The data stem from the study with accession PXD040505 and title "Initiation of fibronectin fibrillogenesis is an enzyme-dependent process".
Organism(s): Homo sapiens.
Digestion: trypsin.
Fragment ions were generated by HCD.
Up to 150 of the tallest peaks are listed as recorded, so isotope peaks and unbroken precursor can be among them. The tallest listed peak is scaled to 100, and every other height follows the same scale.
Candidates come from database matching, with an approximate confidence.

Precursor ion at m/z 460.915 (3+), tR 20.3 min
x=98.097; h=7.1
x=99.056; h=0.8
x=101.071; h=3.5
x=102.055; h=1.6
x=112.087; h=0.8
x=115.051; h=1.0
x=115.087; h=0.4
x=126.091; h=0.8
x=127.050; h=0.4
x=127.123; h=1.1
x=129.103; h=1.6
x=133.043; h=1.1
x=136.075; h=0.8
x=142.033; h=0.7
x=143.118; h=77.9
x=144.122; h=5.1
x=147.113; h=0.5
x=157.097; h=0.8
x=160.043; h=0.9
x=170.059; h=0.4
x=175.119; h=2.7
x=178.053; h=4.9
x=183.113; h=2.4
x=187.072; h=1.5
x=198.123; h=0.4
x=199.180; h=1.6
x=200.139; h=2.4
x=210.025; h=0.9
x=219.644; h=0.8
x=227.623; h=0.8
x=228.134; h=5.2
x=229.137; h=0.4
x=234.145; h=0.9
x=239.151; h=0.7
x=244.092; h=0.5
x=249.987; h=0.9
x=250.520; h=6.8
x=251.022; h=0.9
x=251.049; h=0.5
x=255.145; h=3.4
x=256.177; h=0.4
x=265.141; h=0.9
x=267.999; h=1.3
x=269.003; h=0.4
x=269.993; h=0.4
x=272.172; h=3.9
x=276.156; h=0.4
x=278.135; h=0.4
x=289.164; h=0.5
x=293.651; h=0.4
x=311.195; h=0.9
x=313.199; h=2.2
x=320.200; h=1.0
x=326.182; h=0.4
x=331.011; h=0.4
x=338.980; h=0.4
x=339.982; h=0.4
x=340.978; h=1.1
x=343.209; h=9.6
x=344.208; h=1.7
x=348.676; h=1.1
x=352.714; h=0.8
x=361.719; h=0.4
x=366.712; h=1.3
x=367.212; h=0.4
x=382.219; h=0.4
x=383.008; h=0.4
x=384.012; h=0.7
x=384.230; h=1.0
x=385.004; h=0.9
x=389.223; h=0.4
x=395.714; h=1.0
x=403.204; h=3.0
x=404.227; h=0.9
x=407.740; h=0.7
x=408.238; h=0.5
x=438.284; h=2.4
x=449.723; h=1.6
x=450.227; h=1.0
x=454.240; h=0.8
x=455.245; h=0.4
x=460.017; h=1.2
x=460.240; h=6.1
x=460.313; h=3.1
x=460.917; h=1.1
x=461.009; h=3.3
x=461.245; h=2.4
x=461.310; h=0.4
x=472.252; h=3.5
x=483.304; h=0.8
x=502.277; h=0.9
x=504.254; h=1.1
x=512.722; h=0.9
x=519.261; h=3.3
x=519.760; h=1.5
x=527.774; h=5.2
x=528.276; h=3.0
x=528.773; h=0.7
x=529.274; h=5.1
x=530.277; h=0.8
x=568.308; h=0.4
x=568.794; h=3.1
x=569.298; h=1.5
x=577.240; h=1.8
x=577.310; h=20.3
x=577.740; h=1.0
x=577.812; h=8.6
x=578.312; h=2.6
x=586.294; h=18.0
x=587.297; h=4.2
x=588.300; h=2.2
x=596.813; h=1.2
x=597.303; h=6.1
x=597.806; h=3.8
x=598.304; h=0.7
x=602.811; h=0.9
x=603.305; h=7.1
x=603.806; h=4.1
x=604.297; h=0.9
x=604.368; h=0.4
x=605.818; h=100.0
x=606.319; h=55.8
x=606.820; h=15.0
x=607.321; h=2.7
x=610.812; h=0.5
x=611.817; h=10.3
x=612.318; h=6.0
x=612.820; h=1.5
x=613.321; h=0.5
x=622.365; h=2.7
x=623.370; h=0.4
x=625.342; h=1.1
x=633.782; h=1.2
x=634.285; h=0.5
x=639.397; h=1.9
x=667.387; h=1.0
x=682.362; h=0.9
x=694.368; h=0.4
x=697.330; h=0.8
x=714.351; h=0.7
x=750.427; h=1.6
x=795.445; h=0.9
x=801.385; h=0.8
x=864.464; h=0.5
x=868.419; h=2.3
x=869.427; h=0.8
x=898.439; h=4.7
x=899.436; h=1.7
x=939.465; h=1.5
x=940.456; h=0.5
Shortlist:
1. [+57.0215]-LGVRPSQGGEAPR	probable
PTMs: carbamidomethylation on the N-terminus
Chemical formula: C57H97N21O19
Monoisotopic mass: 1379.7270 Da
Explained intensity: 76%
Backbone bonds with an ion: 12 of 12
From protein: Fibronectin (FN1, P02751)
Protein positions: 1117-1129
Organism: Homo sapiens
Precursor neutral mass: 1379.723 Da
Peak labels:
101.07: Q immonium
102.06: E immonium
112.09: R-17 immonium
115.05: internal-GG
129.10: internal-GV-28
143.12: a(1)
144.12: a(1) isotope
157.10: internal-GV
175.12: y(1)
187.07: internal-GE
200.14: a(2)
227.62: y(4)-18^2
228.13: b(2)
229.14: b(2) isotope
244.09: internal-GGE
255.15: y(2)-17
256.18: internal-VR
265.14: y(5)^2
272.17: y(2)
293.65: y(6)^2
313.20: internal-GVR
326.18: y(3)-17
343.21: y(3)
348.68: y(7)-18^2
389.22: b(7)-18^2
449.72: y(9)^2
450.23: y(9)^2 isotope
454.24: y(4)-18
455.25: y(4)-18 isotope
460.92: precursor^3
472.25: y(4)
483.30: b(4)
519.26: y(10)-17^2
519.76: y(10)-17^2 isotope
527.77: y(10)^2
528.28: y(10)^2 isotope
528.77: y(10)^2 2nd isotope
529.27: y(5)
530.28: y(5) isotope
568.31: y(11)-18^2
568.79: y(11)-17^2
569.30: y(11)-17^2 isotope
577.31: y(11)^2
577.81: y(11)^2 isotope
578.31: y(11)^2 2nd isotope
586.29: y(6)
587.30: y(6) isotope
588.30: y(6) 2nd isotope
596.81: y(12)-18^2
597.30: y(12)-17^2
597.81: y(12)-17^2 isotope
598.30: y(12)-17^2 2nd isotope
605.82: y(12)^2
606.32: y(12)^2 isotope
606.82: y(12)^2 2nd isotope
607.32: y(12)^2 3rd isotope
639.40: a(6)
667.39: b(6)
697.33: y(7)-17
714.35: y(7)
795.45: b(7)
801.39: y(8)
898.44: y(9)
899.44: y(9) isotope